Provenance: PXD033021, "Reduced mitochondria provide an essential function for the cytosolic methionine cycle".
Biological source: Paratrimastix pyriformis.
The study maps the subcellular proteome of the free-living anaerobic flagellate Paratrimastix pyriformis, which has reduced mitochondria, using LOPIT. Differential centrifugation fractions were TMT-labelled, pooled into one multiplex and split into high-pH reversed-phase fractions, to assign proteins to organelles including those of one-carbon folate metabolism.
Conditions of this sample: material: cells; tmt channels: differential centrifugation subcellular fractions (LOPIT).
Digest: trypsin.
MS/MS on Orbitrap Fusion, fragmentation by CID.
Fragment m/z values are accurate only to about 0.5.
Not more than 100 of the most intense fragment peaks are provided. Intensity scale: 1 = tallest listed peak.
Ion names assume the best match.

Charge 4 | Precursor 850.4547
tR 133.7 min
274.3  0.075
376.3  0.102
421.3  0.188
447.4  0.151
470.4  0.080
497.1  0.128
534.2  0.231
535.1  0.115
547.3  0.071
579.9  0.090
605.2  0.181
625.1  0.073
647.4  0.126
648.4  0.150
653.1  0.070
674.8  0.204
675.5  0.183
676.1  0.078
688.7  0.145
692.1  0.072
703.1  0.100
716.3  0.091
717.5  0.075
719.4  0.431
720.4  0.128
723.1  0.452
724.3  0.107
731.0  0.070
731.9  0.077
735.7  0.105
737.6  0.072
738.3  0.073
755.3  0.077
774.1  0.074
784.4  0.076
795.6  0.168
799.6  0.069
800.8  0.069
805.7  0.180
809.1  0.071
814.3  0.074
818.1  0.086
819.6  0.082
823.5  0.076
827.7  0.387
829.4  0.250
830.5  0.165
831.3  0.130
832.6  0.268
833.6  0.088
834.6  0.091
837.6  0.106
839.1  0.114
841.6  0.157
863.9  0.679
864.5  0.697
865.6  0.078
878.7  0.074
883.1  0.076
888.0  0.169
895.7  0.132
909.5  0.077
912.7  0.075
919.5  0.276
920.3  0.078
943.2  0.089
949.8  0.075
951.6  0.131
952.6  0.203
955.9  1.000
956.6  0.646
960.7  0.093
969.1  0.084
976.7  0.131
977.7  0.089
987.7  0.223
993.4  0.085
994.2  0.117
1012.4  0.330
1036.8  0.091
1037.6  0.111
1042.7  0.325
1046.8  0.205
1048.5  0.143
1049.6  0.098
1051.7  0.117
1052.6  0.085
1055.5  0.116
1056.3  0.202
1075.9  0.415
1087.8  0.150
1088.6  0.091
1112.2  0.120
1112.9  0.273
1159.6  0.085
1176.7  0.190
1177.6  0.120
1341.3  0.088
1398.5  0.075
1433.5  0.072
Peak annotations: [(274.3, "y(2)"), (421.3, "y(3)"), (534.2, "y(4)"), (605.2, "y(5)"), (719.4, "y(6)"), (832.6, "y(7)"), (919.5, "y(8)"), (1048.5, "y(9)"), (1176.7, "y(10)"), (1056.3, "y(19) 2+"), (805.7, "b(5)"), (1159.6, "b(9)"), (723.1, "b(11) 2+"), (863.9, "b(14) 2+"), (912.7, "b(15) 2+"), (976.7, "b(16) 2+"), (1012.4, "b(17) 2+"), (1055.5, "b(18) 2+"), (1433.5, "b(25) 2+"), (720.4, "y(6) M+1"), (833.6, "y(7) M+1"), (920.3, "y(8) M+1"), (1049.6, "y(9) M+1"), (1177.6, "y(10) M+1")]
Peptide call: (tmt)-YVSLLPAADERPGQPQASLQESLNAIM(ox)VR
Confidence in the match: almost certain, 99%
Runners-up: none found
Modifications: a TMT 6/10/11-plex tag on the N-terminus and oxidation on M27 | Elemental formula: C145[13C]4H245N40[15N]O47S | Calculated mass: 3397.7867 Da | Matched intensity: 30% | Cleavages seen: 18 of 28 | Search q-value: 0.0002 | From protein: Ribonuclease TUDOR 1 (PAPYR_394, A0ABQ8UVL2) | Taxon: Paratrimastix pyriformis | Order taken from the database: Y1-L5, P6-D9, P12-Q14, V28-R29